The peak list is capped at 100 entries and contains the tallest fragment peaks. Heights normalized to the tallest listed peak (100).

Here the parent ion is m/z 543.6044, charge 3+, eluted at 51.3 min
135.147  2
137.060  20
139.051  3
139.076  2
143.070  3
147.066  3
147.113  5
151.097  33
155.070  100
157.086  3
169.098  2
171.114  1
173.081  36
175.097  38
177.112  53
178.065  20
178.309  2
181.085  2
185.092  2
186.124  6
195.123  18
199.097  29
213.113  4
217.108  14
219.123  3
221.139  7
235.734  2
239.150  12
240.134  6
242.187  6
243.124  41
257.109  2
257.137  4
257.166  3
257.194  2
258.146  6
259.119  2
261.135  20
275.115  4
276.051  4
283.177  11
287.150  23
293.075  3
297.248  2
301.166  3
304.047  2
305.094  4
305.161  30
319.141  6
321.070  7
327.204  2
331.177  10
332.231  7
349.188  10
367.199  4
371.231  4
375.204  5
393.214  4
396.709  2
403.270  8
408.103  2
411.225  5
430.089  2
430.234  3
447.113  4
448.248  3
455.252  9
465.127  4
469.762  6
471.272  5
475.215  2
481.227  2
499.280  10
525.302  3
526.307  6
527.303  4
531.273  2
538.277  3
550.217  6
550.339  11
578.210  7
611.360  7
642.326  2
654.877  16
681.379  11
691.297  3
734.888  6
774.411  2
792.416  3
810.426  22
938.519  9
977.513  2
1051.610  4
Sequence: C[Carbamidomethyl]C[Carbamidomethyl]SGILKEMFAK[Carbamidomethyl]K
Confidence: likely, 80%
Other possibilities: C[Carbamidomethyl]C[Carbamidomethyl]SGILKEMFAKK[Carbamidomethyl] (unlikely, 5%)
Matched peaks, assuming the first:
y1: 147.113
a2: 293.075
b2: 321.070
y2: 332.231
y6-18^2: 396.709
y3: 403.270
b3: 408.103
b4-18: 447.113
b4: 465.127
y7^2: 469.762
y8^2: 526.307
a5: 550.217
y4: 550.339
b5: 578.210
y10^2: 611.360
y11^2: 654.877
y5: 681.379
b6: 691.297
y12^2: 734.888
y6-18: 792.416
y6: 810.426
y7: 938.519
y8: 1051.610

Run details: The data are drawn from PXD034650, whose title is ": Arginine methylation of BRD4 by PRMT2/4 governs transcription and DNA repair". The specimen is from Homo sapiens. Sample conditions: strain: HEK293T; material: Myc-BRD4 immunoprecipitate gel band; genotype: overexpression of Myc-BRD4. Proteins were subjected to digestion with trypsin. The spectra come from Orbitrap Fusion Lumos, and fragmentation was by HCD.